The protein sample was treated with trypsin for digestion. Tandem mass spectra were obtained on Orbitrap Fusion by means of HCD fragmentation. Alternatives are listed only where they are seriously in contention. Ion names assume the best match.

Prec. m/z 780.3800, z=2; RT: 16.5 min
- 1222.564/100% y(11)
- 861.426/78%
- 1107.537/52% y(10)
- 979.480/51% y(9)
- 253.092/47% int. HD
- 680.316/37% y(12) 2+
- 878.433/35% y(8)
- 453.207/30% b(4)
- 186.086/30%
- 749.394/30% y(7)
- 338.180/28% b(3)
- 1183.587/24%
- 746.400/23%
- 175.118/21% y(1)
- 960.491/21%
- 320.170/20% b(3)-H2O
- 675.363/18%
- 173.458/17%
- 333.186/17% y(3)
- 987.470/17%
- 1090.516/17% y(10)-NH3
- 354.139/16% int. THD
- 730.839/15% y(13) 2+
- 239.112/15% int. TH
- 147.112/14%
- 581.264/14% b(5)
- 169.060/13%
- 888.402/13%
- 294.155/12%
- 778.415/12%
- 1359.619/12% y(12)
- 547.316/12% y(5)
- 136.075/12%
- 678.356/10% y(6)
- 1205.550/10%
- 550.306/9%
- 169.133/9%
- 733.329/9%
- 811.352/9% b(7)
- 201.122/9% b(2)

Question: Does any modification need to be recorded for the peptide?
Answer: No, nothing to report.

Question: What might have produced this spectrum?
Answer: {"VTHDQTEAMTLGTR": "99%"}

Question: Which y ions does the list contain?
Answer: y1, y3, y5, y6, y7, y8, y9, y10, y11, y12 and y13.

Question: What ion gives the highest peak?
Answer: The ion y(11) accounts for m/z 1222.564: the last 11 residues (DQTEAMTLGTR), charge 1+.